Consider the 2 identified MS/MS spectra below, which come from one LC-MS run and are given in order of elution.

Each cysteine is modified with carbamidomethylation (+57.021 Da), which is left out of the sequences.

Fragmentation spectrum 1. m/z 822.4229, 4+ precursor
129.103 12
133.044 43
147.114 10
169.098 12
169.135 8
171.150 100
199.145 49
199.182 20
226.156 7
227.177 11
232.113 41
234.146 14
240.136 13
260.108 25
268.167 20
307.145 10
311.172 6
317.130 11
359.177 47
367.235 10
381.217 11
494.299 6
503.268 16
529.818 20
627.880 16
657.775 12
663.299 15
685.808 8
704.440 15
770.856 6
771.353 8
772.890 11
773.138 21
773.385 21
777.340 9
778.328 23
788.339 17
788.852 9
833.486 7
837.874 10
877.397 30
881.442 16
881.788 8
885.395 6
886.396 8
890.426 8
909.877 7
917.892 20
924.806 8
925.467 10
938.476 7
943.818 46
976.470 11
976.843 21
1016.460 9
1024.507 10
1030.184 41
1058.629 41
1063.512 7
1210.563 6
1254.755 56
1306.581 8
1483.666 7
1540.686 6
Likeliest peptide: VVCVGMNYVDHCKEQNVPVPKEPIIFSK - 90%
Matched intensity: 66%
Interpreted peaks:
129.103,y1-H2O
133.044,immonium C(cam)
147.114,y1
171.150,a2
199.145,b2
199.182,internal II-CO
226.156,internal PK
227.177,internal II
232.113,internal VC-CO
234.146,y2
260.108,internal VC
311.172,internal NVP
317.130,internal CVG
359.177,b3
381.217,y3
494.299,y4
529.818,y9^2+
627.880,y11^2+
704.440,y6
772.890,y26^4+
773.138,y26^4+ isotope
773.385,y26^4+ 2nd isotope
833.486,y7
837.874,b14-NH3^2+
924.806,y23^3+
943.818,y24^3+
976.843,y25^3+
1030.184,y26^3+
1058.629,y9
1254.755,y11

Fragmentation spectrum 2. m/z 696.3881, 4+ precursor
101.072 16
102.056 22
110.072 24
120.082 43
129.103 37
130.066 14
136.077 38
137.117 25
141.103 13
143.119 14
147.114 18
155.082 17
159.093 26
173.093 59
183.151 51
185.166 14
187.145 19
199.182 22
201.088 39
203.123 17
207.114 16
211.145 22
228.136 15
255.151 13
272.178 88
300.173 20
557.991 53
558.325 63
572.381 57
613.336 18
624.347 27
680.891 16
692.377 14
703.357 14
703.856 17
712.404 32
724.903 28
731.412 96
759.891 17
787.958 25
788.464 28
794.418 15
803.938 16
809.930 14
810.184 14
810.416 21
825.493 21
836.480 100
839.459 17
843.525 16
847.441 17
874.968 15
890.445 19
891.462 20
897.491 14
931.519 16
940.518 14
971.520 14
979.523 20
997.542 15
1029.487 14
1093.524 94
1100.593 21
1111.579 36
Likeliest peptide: AENGKLVIN(deam)GNPITIFQERDPSKIK - 98%
Matched intensity: 53% | Protein: Glyceraldehyde-3-phosphate dehydrogenase (GAPDH, P04406) | Protein positions: 62-86 | Species: Homo sapiens
Interpreted peaks:
101.072,immonium Q
102.056,immonium E
120.082,immonium F
129.103,y1-H2O
147.114,y1
173.093,a2
183.151,internal PI-CO
201.088,b2
211.145,internal PI
557.991,y14^3+
558.325,y14^3+ isotope
572.381,y5
613.336,b6
624.347,y10^2+
680.891,y11^2+
712.404,b7
731.412,y12^2+
787.958,y13^2+
788.464,y13^2+ isotope
825.493,b8
836.480,y14^2+
897.491,b17-NH3^2+
940.518,b9
979.523,y17^2+
997.542,b10
1111.579,b11

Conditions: Sample from Homo sapiens. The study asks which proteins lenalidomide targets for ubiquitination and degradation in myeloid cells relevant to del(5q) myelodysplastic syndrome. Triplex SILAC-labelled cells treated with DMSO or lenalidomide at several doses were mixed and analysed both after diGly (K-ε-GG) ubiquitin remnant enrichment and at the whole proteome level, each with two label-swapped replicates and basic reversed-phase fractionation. The digestion used trypsin. Peptides were fragmented with HCD.